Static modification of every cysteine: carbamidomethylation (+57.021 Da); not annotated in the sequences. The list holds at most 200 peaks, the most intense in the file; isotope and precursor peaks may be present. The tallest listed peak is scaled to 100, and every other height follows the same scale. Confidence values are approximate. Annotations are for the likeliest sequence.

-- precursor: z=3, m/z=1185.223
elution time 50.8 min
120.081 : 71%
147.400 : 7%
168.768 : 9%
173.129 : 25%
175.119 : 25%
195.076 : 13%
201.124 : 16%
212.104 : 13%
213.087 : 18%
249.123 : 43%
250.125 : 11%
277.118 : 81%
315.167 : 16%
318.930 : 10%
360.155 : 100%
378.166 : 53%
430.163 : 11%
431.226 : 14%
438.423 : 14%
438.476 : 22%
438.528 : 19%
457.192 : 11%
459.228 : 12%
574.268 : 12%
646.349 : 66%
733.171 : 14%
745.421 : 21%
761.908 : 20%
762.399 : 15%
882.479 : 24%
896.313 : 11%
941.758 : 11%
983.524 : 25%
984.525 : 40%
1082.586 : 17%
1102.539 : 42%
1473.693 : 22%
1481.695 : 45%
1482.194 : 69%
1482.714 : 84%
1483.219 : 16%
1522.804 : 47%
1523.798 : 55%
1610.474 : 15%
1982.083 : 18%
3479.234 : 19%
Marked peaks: immonium F (120.081), internal-TV-CO (173.129), y1 (175.119), internal-TV (201.124), internal-NP (212.104), a2 (249.123), a2 isotope (250.125), b2 (277.118), y5-NH3++ (315.167), b3-H2O (360.155), b3 (378.166), b4-H2O (459.228), y5 (646.349), y6 (745.421), y13++ (761.908), y7 (882.479), y8 (983.524), y8 isotope (984.525), y9 (1082.586), y26++ (1481.695), y26++ isotope (1482.194), y13 (1522.804), y13 isotope (1523.798)
Leading candidate: FETVNPNSTSSWFTESDTPQTNVTHVTQLER as its M+1 isotope
How sure: 90%
Alternatives: nothing close
Mods: none
Molecular formula: C153H230N42O56
Monoisotopic mass: 3551.6441 Da
Explained intensity: 68%
Bonds covered: 10 of 30

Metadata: organism=Homo sapiens. Enzyme used for proteolysis: trypsin. The fragmentation method was HCD.